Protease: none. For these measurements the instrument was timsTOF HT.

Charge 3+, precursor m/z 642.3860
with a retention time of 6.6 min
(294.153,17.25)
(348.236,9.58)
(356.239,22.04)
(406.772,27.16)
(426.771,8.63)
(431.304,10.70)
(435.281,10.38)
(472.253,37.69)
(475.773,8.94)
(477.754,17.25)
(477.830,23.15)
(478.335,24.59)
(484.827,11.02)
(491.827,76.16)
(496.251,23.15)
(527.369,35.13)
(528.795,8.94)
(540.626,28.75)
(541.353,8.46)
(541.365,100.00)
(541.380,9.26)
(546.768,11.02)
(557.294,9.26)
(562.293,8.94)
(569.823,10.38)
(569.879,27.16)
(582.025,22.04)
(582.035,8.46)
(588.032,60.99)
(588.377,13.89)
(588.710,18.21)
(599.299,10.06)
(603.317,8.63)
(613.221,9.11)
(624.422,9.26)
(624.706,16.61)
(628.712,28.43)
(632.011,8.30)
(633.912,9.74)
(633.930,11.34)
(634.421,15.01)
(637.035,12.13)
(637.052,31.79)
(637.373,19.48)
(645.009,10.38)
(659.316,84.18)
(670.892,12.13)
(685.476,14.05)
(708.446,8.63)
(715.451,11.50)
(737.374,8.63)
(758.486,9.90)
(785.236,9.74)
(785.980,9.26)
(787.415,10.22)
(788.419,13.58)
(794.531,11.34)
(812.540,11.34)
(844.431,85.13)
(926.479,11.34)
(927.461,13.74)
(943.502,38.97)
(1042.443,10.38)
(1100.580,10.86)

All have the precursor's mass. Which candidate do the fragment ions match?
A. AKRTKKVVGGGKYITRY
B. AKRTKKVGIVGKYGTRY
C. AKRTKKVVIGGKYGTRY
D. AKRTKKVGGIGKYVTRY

Answer B: AKRTKKVGIVGKYGTRY.

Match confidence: confident, 99%
Peak identities: y4 (496.251), y5 (659.316), y6 (787.415), y7 (844.431), y8 (943.502), y8²⁺ (472.253), y9²⁺ (528.795), y12²⁺ (670.892), b3 (356.239), b7 (812.540), b7²⁺ (406.772), b8²⁺ (435.281), b9²⁺ (491.827), b10²⁺ (541.365), b11²⁺ (569.879), b12²⁺ (633.930), b13²⁺ (715.451), y8-NH3 (926.479), b6-H2O²⁺ (348.236), b7-H2O (794.531), b8-NH3²⁺ (426.771), b15-NH3²⁺ (785.980)